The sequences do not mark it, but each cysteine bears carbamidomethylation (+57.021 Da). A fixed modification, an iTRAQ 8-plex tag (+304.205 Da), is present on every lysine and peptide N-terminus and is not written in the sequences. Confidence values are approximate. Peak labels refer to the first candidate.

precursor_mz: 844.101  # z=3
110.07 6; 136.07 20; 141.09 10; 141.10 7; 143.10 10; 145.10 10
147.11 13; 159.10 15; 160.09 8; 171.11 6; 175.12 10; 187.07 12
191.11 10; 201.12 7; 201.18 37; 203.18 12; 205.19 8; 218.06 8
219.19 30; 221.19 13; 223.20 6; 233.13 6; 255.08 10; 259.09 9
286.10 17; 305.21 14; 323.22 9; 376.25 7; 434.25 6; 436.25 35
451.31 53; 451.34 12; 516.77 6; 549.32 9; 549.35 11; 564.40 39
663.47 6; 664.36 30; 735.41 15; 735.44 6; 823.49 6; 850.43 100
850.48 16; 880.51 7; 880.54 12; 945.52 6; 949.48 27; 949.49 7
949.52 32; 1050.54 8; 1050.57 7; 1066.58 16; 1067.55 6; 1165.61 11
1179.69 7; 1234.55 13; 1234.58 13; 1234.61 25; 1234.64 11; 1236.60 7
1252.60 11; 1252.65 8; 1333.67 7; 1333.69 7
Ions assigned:
  451.31 y(1)+ +K
  564.40 y(2)+ +I
  663.47 y(3)+ +V
  823.49 y(4)+ +C
  880.51 y(5)+ +G
  1066.58 y(7)+ +GE
  1179.69 y(8)+ +I
  436.25 b(1)+ +M
  549.35 b(2)+ +L
  664.36 b(3)+ +D
  735.41 b(4)+ +A
  850.43 b(5)+ +D
  949.49 b(6)+ +V
  1050.54 b(7)+ +T
  1252.60 b(9)+ +DS
  1234.58 b(9)-H2O+
  1333.67 b(10)-H2O+
  171.11 int IG
  201.12 int VT
  218.06 int GC
  305.21 tag ion
Candidate peptides: {"MLDADVTDSVIGEGCVIK": "99%"}
PTMs: only the fixed ones
Explained intensity: 44%
Bonds covered: 15 of 17

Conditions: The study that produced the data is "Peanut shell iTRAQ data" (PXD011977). Species: Arachis hypogaea. Conditions of this sample: run type: fraction series; material: shell; extract: high-pH reversed-phase peptide fraction; itraq channels: mixed treatment conditions. Enzyme: trypsin. Analysis was carried out on TripleTOF 5600.